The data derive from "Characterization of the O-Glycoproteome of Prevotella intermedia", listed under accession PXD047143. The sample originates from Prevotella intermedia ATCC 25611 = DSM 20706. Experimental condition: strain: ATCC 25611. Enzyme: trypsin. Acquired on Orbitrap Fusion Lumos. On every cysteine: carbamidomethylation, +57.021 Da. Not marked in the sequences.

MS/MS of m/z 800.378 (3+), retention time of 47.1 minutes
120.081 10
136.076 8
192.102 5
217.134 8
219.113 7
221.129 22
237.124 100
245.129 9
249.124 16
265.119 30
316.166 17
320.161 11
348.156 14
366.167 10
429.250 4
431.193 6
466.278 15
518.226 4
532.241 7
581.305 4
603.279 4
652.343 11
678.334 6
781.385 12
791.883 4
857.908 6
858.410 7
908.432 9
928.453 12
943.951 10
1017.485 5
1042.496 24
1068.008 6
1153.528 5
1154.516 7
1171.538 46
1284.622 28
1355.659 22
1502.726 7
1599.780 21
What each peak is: y3 (466.278), y4 (581.305), y5 (652.343), y6 (781.385), y7 (928.453), y8 (1042.496), y9 (1171.538), y10 (1284.622), y11 (1355.659), y11++ (678.334), y12 (1502.726), y13 (1599.780), y14++ (857.908), y15++ (908.432), y16++ (943.951), y17++ (1017.485), y18++ (1068.008), b2 (265.119), b3 (366.167), y9-H2O (1153.528), y9-NH3 (1154.516), y13-NH3++ (791.883), b3-H2O (348.156), a2 (237.124), PF-CO internal (217.134), FA internal (219.113), TF-CO internal (221.129), PF internal (245.129), TF internal (249.124), PFA internal (316.166), TFA internal (320.161), PFAI internal (429.250), DPFA internal (431.193), immonium F (120.081), immonium Y (136.076), y14++ isotope (858.410)
Match: TYTFATDPFAIENFEADKYR
Assignment confidence: 0.99
Other contenders: none
Mods: none
Formula: C111H155N25O35
Explained intensity: 96%
Measured neutral mass: 2398.112 Da